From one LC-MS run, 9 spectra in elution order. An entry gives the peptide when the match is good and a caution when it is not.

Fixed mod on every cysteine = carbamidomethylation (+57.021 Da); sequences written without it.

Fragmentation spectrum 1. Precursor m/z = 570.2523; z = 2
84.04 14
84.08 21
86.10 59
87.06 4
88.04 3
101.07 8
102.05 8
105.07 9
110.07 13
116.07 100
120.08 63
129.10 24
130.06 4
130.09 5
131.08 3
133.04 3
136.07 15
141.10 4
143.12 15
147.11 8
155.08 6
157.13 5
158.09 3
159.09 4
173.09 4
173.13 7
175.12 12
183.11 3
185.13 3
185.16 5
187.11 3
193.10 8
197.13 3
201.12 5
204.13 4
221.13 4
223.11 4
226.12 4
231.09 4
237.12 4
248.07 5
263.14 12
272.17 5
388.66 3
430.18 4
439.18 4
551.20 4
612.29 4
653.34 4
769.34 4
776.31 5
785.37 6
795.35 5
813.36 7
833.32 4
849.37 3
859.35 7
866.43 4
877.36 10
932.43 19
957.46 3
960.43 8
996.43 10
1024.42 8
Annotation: y1 116.07, y2 263.14, b2 248.07, b4 551.20, b7 776.31, b7^2 388.66, b8 877.36, b8^2 439.18, b9 1024.42, b8-CH4SO 813.36, b8-H2O 859.35, b8-H2O^2 430.18, b9-CH4SO 960.43, a8 849.37, a9 996.43, PGA internal 226.12, imm. F 120.08, imm. C(cam) 133.04
Sequence: SCM[+15.9949]RPGATFP (near certain, 99%)
Modified residues: oxidation on M3 | From protein: NAD(P)-binding domain-containing protein (PTTT1_LOCUS31397, A0A8J9SAC1)

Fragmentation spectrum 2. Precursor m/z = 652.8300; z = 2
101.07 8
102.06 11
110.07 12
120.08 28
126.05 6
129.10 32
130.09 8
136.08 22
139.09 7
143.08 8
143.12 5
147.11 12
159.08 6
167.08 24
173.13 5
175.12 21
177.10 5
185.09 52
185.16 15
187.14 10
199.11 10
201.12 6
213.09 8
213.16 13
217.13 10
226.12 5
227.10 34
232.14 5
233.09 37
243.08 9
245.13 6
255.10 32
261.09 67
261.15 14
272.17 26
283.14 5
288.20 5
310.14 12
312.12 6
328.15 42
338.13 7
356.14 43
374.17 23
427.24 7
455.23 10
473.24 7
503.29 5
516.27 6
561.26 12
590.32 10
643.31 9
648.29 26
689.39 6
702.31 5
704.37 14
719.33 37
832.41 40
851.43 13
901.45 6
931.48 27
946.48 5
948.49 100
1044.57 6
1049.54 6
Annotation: y1 147.11, y2 261.15, y5 561.26, y6 648.29, y7 719.33, y8 832.41, y9 931.48, y10 1044.57, b2 261.09, b3 374.17, b4 473.24, y1-H2O 129.10, y1-NH3 130.09, b2-H2O 243.08, b4-H2O 455.23, a1 102.06, a2 233.09
Sequence: EMIVLASGNENK (near certain, 99%)
Modified residues: none | From protein: Uncharacterized protein (PTTT1_LOCUS30580, A0A8J9X5B4)

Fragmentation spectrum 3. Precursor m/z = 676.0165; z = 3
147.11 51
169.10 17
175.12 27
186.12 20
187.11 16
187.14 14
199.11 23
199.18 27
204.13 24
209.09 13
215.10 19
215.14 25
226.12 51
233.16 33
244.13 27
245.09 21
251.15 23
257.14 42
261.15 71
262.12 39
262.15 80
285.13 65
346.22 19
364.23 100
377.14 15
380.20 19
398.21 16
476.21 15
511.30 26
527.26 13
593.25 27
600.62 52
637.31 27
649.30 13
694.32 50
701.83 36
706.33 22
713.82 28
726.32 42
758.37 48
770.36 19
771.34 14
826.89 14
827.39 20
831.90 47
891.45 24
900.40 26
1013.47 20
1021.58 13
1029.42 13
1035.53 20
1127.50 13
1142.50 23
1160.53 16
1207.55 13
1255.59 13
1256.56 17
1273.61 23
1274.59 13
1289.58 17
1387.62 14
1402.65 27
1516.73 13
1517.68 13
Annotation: y1 147.11, y2 261.15, y13 1273.61, y13^2 637.31, y14 1402.65, y14^2 701.83, y15^2 758.37, y16^2 831.90, y17^3 600.62, b3 364.23, b4 511.30, b16^2 826.89, y2-NH3 244.13, y13-H2O 1255.59, b3-H2O 346.22, a2 199.18, LHF internal 398.21, HFLE internal 527.26, b16^2 M+1 827.39
Sequence: LLHFLEGGEAGARGDEINK (very likely, 90%)
Modified residues: none | From protein: 60S ribosomal protein L7 (PTTT1_LOCUS23247, A0A8J9T5X0)
Probably co-isolated: VDFNVPM[+15.9949]NSDGKITDDSR, 3+, precursor 675.98. Ions: y1 175.12, b2 215.10, y2 262.15, b4 476.21, y5 593.25, y6 706.33, y8 891.45, y11 1207.55

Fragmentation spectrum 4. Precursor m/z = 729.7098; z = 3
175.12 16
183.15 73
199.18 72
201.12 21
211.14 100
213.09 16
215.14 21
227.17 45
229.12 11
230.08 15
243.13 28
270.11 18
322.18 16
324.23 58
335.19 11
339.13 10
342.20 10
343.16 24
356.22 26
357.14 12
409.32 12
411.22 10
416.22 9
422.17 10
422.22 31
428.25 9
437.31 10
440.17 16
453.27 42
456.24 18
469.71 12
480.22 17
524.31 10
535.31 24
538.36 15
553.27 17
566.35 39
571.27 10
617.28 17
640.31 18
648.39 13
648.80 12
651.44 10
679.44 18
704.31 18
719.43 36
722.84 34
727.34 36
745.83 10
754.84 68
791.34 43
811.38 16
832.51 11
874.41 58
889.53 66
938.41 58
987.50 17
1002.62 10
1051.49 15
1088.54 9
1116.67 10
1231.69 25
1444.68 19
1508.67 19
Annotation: y1 175.12, y4 480.22, y5 617.28, y6 704.31, y7 791.34, y8 938.41, y8^2 469.71, y9 1051.49, y12^2 648.80, y14 1508.67, y14^2 754.84, y15^2 811.38, b2 211.14, b3 324.23, b4 437.31, b5 566.35, b6 679.44, y4-CH4SO 416.22, y6-CH4SO 640.31, y7-CH4SO 727.34, y8-CH4SO 874.41, y9-CH4SO 987.50, y10-CH4SO 1088.54, y14-CH4SO 1444.68, y14-CH4SO^2 722.84, y14-H2O^2 745.83, b12-H2O 1231.69, a2 183.15, a4 409.32, a5 538.36, a6 651.44, PD internal 213.09, TI internal 215.14, LE internal 243.13, PDG internal 270.11, LLE internal 356.22, PDGS internal 357.14, PLLE internal 453.27, PDGSTI internal 571.27
Sequence: LPLLELPDGSTIFSSHSM[+15.9949]AR (near certain, 99%)
Modified residues: oxidation on M18 | From protein: GST N-terminal domain-containing protein (PTTT1_LOCUS47214, A0A8J9SF79)
Probably co-isolated: ILDNLGIAIISTSK, 2+, precursor 729.43. Ions: b2 227.17, y3 335.19, b3 342.20, y4 422.22, b4 456.24, y6 648.39, y7 719.43, y8 832.51, y9 889.53, y10 1002.62

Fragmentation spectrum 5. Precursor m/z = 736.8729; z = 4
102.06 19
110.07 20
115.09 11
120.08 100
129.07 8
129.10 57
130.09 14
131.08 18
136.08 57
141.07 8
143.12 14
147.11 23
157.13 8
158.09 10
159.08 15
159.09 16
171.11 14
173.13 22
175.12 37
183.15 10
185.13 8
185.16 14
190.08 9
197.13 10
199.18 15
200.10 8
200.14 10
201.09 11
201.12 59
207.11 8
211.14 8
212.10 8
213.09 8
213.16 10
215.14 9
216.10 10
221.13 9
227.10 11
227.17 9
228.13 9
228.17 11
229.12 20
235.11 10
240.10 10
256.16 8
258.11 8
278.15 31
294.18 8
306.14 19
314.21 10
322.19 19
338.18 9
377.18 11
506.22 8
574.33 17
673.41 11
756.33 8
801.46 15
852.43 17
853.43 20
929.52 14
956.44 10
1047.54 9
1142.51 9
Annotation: y1 175.12, y5 574.33, y6 673.41, y7 801.46, y8 929.52, y1-NH3 158.09, a2 115.09, GAS internal 216.10, imm. E 102.06, imm. F 120.08
Sequence: AAEQVVFGDPEITTGASNDLQQVTNIAR (toss-up, 60%)

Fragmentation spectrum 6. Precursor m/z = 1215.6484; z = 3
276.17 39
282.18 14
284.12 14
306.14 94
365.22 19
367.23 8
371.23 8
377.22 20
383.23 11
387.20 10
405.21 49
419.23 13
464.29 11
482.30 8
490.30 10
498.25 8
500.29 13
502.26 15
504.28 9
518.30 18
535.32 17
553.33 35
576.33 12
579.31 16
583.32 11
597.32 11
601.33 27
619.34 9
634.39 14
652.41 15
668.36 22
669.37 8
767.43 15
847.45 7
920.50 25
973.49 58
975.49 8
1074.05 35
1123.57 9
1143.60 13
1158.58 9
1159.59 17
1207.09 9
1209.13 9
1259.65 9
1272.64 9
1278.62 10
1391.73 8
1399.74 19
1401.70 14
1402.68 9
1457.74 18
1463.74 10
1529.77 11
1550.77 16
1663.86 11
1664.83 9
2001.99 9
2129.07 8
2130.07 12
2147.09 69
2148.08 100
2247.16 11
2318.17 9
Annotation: y6 576.33, y10 920.50, y13 1278.62, y15 1463.74, y16 1550.77, y17 1663.86, y22 2147.09, y22^2 1074.05, y23^2 1123.57, y29^2 1399.74, b3 306.14, b4 405.21, b5 518.30, b6 619.34, b8 847.45, b28^2 1391.73, y22-H2O 2129.07, y22-NH3 2130.07, b4-H2O 387.20, b5-H2O 500.29, b6-H2O 601.33, a4 377.22, a5 490.30, PAL internal 282.18, DPA internal 284.12, VAVP internal 367.23, TVAV internal 371.23, PALT internal 383.23, PALTV internal 482.30, PALTVA internal 553.33, PEGTVI internal 597.32, y22 M+1 2148.08
Sequence: SFAVLTLDPALTVAVPEGTVISGKNEDGSTVSGTALK (very likely, 90%)
Modified residues: none | From protein: Uncharacterized protein (PTTT1_LOCUS39312, A0A8J9TIT4)

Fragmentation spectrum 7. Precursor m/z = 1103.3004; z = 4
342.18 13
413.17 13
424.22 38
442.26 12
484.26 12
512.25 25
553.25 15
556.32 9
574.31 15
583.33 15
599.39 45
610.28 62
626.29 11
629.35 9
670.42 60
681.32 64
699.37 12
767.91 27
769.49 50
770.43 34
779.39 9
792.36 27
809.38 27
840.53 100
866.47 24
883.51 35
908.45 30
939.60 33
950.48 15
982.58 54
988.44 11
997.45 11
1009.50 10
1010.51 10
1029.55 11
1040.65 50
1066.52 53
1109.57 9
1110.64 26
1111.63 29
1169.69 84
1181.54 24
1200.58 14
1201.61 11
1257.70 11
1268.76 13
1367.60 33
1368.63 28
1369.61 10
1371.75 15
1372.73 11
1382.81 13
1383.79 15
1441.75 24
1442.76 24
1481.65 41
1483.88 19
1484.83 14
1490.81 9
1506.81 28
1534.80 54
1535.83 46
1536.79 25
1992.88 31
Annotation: y3 424.22, y5 610.28, y6 681.32, y7 809.38, y8 908.45, y9 1009.50, y10 1066.52, y11 1181.54, y13 1367.60, y14 1481.65, y19 1992.88, b5 574.31, b7 770.43, b8 883.51, b8^2 442.26, b9 982.58, b10 1110.64, b11 1257.70, b11^2 629.35, b12 1371.75, b13 1534.80, b13^2 767.91, y7-NH3 792.36, y19-NH3^2 988.44, b8-NH3 866.47, a13 1506.81, PSNN internal 413.17, PVTW internal 484.26, PSNNV internal 512.25, PVTWV internal 583.33, PSNNVN internal 626.29, y9 M+1 1010.51, b10 M+1 1111.63
Sequence: GVNRFPVLVQFNYPVTWVVTTPSNNVNGEDGTVQAGEYNK (very likely, 90%)
Modified residues: none | From protein: PsbP C-terminal domain-containing protein (PTTT1_LOCUS44859, A0A8J9T4G4)
Probably co-isolated: LKPPFPAGVGLFGCPSTVTNVETVAVAPTILR, 3+, precursor 1103.61. Ions: y5 599.39, y6 670.42, y7 769.49, y8 840.53, y9 939.60, y10 1040.65, y11 1169.69, y12 1268.76

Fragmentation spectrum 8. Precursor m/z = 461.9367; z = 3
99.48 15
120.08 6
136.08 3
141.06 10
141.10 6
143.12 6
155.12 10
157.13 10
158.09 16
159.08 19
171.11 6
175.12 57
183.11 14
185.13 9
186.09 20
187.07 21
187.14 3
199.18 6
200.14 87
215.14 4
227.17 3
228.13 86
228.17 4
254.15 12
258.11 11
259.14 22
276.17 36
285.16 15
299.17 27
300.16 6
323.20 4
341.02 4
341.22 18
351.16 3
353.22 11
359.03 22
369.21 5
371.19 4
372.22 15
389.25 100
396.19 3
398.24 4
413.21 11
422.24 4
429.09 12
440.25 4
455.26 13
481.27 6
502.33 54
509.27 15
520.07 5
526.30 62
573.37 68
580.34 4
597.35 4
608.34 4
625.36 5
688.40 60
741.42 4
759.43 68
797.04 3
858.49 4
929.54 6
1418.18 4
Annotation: y1 175.12, y2 276.17, y3 389.25, y4 502.33, y5 573.37, y6 688.40, y7 759.43, y9 929.54, b2 228.13, b3 341.22, b4 455.26, b5 526.30, b6 625.36, y1-NH3 158.09, y2-NH3 259.14, y3-NH3 372.22, y7-H2O 741.42, b3-H2O 323.20, b5-NH3 509.27, b6-NH3 608.34, a2 200.14, AV-CO internal 143.12, AL-CO internal 157.13, AD-CO internal 159.08, AV internal 171.11, AL internal 185.13, NA internal 186.09, AD internal 187.07, LT-CO internal 187.14, IL-CO internal 199.18, LT internal 215.14, IL internal 227.17, ADA internal 258.11, NAV internal 285.16, LNA internal 299.17, DAL internal 300.16, ADAL internal 371.19, LNAV internal 398.24
Sequence: NILNAVADALLTR (near certain, 99%)
Modified residues: none | From protein: Delta-1-pyrroline-5-carboxylate synthase (P5CS, B7GBH2)

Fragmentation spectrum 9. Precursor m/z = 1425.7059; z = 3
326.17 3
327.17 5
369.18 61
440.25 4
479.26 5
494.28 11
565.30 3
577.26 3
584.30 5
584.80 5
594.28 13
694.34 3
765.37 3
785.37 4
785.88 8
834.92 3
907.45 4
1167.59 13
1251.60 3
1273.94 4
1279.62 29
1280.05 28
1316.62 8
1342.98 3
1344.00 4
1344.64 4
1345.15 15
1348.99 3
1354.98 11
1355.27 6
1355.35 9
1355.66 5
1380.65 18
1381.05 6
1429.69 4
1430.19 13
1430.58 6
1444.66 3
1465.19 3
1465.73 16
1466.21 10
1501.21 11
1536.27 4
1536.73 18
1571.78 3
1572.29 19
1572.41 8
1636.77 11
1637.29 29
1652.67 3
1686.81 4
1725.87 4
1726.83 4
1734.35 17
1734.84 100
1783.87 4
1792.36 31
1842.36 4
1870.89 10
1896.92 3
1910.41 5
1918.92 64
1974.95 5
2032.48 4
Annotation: y3 494.28, y9 1167.59, y9^2 584.30, y12^2 785.37, y13^2 834.92, y21^2 1251.60, y23^2 1344.64, y25^2 1429.69, y26^2 1465.19, y28^2 1536.27, y29^2 1571.78, y32^2 1734.35, b4 440.25, y32-NH3^2 1725.87, y9^2 M+1 584.80, y25^2 M+1 1430.19
Sequence: ITPQPGVDPVEAAAAVAGESSTATWTVVWTDLLTACDRYR (very likely, 90%)
Modified residues: only the fixed ones | From protein: Ribulose bisphosphate carboxylase large chain (rbcL, Q9TK52)

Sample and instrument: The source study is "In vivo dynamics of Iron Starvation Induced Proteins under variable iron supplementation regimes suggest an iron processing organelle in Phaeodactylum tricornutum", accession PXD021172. Sampled organism(s): Phaeodactylum tricornutum. Conditions of this sample: material: cells. The peptides result from digestion with trypsin. For these measurements the instrument was Q Exactive Plus.